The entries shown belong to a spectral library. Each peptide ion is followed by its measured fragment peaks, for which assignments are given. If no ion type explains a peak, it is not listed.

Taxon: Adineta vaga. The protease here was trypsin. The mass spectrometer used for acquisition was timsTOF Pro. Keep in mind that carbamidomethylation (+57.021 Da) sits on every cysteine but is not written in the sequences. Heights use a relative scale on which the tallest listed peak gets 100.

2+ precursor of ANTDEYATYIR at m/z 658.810
402.163 9 b4
451.266 20 y3
531.202 8 b5
552.316 54 y4
614.282 16 y10-H2O++
623.352 100 y5
694.271 7 b6
786.415 99 y6
897.446 16 y7-H2O
915.458 75 y7
1012.476 8 y8-H2O
1030.485 60 y8
1113.523 17 y9-H2O
1131.536 59 y9
1227.560 32 y10-H2O
How sure: high, 99%